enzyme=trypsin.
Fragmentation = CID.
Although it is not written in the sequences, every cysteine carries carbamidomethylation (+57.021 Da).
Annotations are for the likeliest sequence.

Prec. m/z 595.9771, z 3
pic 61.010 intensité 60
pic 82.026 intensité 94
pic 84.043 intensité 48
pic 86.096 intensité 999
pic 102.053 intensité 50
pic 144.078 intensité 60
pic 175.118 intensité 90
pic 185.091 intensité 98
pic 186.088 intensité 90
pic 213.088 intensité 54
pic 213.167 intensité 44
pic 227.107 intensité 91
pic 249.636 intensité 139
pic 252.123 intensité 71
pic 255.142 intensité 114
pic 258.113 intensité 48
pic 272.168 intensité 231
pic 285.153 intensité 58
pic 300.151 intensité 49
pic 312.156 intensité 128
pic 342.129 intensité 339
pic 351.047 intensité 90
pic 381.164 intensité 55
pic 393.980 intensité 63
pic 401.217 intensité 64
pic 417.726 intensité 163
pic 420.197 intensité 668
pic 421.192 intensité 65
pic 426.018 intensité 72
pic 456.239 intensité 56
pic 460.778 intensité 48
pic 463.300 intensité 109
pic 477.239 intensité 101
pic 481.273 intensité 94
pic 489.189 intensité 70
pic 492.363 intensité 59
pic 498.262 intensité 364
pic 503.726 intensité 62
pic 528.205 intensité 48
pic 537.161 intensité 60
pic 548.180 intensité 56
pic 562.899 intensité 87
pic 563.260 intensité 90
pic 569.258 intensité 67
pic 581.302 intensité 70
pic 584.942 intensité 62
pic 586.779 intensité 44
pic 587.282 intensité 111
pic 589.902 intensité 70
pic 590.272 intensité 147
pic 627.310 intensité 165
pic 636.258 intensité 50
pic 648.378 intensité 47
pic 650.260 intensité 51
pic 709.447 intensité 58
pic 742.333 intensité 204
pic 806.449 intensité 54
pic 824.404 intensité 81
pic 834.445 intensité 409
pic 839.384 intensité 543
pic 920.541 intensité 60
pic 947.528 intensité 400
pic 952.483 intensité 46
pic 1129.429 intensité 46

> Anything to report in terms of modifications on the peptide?
No, nothing to report.

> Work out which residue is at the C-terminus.
Arginine [R].

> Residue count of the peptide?
Peptide length = 17 residues.

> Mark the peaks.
{"y1 +R": 175.12, "y2 +P": 272.17, "y3 +E": 401.22, "y4 +P": 498.26, "y4++": 249.64, "y5 +E": 627.31, "y6 +D": 742.33, "y7 +P": 839.38, "y7++": 420.20, "b4": 463.30, "b7 +GGA": 648.38, "b9 +GE": 834.45, "b9++": 417.73, "b10 +I": 947.53, "y2-NH3": 255.14, "a9": 806.45, "int. PD-CO": 185.09, "int. GGA": 186.09, "int. PD": 213.09, "int. PDE": 342.13, "immonium E-H2O": 84.04, "immonium L/I": 86.10}

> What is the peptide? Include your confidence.
IIVHGGAGEIPDEPEPR
Probability: 0.99

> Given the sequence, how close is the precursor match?
The calculated m/z is 595.9758, so the error is +2.1 ppm.

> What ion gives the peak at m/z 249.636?
That's y4++ at m/z 249.636, in other words the last 4 residues (PEPR), charge 2+.

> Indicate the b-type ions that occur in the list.
b4, b7, b9 and b10.